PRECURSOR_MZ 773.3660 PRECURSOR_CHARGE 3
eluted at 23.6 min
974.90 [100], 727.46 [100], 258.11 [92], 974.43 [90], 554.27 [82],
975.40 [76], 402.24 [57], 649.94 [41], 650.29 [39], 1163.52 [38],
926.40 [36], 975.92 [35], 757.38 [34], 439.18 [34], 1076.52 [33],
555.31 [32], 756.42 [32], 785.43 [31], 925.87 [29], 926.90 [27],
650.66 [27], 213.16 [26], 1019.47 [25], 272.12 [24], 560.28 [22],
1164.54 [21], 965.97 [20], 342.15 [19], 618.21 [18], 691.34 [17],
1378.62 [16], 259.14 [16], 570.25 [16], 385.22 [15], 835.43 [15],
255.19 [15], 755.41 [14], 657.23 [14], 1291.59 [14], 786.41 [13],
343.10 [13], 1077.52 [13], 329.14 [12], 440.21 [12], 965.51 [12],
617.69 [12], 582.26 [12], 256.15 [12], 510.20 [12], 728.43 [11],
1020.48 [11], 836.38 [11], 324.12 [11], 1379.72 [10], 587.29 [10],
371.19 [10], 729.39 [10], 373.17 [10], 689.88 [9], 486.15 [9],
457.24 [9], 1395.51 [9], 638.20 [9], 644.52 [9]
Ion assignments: y2-NH3+ (255.19); b3+ (258.11); y2+ (272.12); y3+ (329.14); b4+ (371.19); y4-H2O+ (439.18); y4+ (457.24); y10++ (510.20); y5+ (554.27); y5+ M+1 (555.31); y12++ (582.26); y18+++ (617.69); b13++ (650.29); y14++ or b14-H2O++ (689.88); y6+ (691.34); y15++ (755.41); y8+ (835.43); y18++ (926.40); y19-H2O++ (965.51); y19++ (974.90); y10+ (1019.47); y10+ M+1 (1020.48); y11+ (1076.52); y11+ M+1 (1077.52); y12+ (1163.52); y12+ M+1 (1164.54); y13+ (1291.59); y14+ (1378.62); y14+ M+1 (1379.72)
Top candidate: SAVLPPEDMSQSGPSGSHPQGPR
Assignment confidence: 99%
Lower-ranked matches: -
Elemental formula: C96H152N30O35S
Calculated mass: 2317.0757 Da
Precursor mass error: +0.2 ppm
Backbone bonds with an ion: 15 of 22
Protein: Ribosomal RNA processing protein 1 homolog B (RRP1B, Q14684)
Organism: Homo sapiens
Specificity: one end was not made by the enzyme

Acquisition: The sample was prepared from Homo sapiens. The sample: strain: HEK293A; material: cells; genotype: co-transfected NTD-RRP1B and CTD-PP1g split TurboID; treatment: biotin labeling; time: 4 h biotin labeling; extract: streptavidin affinity purification, on-bead digestion. enzyme=trypsin. The fragmentation method was HCD, and the measurements were made on LTQ Orbitrap. MS2 resolution: low (0.5 m/z tolerance).